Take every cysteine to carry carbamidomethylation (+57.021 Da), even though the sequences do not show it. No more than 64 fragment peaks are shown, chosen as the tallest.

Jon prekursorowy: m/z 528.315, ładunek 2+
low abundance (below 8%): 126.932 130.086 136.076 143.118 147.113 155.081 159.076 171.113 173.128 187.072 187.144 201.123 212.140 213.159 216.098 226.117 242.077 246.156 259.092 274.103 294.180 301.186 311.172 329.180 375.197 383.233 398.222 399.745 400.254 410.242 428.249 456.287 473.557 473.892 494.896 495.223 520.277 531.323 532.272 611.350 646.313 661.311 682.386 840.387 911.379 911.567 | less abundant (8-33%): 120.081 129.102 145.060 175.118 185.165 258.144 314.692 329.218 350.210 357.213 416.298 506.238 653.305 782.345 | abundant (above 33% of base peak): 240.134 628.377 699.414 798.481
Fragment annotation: {"175.118": "y_1", "416.298": "y_3", "531.323": "y_4", "628.377": "y_5", "314.692": "y_5 2+", "699.414": "y_6", "350.210": "y_6 2+", "798.481": "y_7", "399.745": "y_7 2+", "911.567": "y_8", "456.287": "y_8 2+", "145.060": "b_2", "258.144": "b_3", "357.213": "b_4", "428.249": "b_5", "611.350": "y_5-NH3", "682.386": "y_6-NH3", "240.134": "b_3-H2O", "410.242": "b_5-H2O", "329.218": "a_4", "400.254": "a_5", "143.118": "VA-CO internal", "171.113": "VA internal", "173.128": "SL-CO internal", "185.165": "LV-CO internal", "201.123": "SL internal", "213.159": "LV internal"}
Peptide call: GSLVAPDKLR [very strong, 99%]
Modifications: none
Molecular formula: C46H82N14O14
Monoisotopic mass: 1054.6135 Da
Share of listed intensity explained: 72%
Protein match: Alanine--tRNA ligase (Aars, A0A2B4S5N4)
Position in protein: 622-631
Species: Stylophora pistillata
Order taken from the database: G1-S2, K8-L9

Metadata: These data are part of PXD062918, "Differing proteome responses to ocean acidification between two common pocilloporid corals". The sample was prepared from Stylophora pistillata. Recorded for this sample: material: whole body tissue; treatment: seawater pCO2 ~940 ppm; time: 62 days; medium: seawater at 28 C; method: Q Exactive HF, label-free. The proteins had been digested by trypsin. Dissociation method: HCD.